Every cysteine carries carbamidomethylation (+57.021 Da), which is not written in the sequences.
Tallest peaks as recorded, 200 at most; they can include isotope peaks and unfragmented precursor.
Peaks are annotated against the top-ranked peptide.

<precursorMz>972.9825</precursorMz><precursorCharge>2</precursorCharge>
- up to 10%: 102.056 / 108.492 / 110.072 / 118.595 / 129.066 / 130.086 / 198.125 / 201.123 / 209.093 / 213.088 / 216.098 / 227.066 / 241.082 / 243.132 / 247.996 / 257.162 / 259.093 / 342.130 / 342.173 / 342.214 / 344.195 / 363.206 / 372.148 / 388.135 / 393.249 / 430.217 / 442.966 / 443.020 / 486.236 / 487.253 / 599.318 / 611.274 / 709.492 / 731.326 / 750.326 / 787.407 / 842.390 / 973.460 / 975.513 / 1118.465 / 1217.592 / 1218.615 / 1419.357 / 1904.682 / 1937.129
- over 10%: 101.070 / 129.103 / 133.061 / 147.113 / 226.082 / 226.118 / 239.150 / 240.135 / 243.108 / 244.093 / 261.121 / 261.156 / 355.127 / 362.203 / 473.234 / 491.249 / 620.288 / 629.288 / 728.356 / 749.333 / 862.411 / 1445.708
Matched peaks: 147.113 (y1 +K); 261.156 (y2 +N); 362.203 (y3 +T); 491.249 (y4 +E); 620.288 (y5 +E); 749.333 (y6 +E); 862.411 (y7 +I); 975.513 (y8 +L); 1217.592 (y10 +NQ); 1445.708 (y12 +EV); 787.407 (y13(2+) +K); 244.093 (b2 +DQ); 372.148 (b3 +Q); 629.288 (b5 +KE); 728.356 (b6 +V); 842.390 (b7 +N); 129.103 (y1-H2O); 130.086 (y1-NH3); 344.195 (y3-H2O); 473.234 (y4-H2O); 731.326 (y6-H2O); 226.082 (b2-H2O); 227.066 (b2-NH3); 355.127 (b3-NH3); 611.274 (b5-H2O); 216.098 (a2); 241.082 (internal EE-H2O); 243.108 (internal NQ); 243.132 (internal IE); 257.162 (internal QK); 259.093 (internal EE); 388.135 (internal EEE); 101.070 (imm(Q)); 102.056 (imm(E)); 363.206 (y3 M+1)
Sequences that fit:
#1 DQQKEVNQLIEEETNK, probability 0.99
Mods: none
Formula: C80H133N23O33
Error: +3.5 ppm
Bond coverage: 14 of 15
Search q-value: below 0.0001

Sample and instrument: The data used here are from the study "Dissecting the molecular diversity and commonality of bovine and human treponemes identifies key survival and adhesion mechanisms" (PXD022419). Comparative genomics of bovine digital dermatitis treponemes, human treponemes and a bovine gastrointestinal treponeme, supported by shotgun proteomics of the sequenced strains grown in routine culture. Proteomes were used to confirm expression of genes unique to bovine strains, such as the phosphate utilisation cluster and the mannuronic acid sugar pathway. Experimental condition: material: cell pellet. Peptides were generated by digestion with trypsin. Note that the instrument was Q Exactive.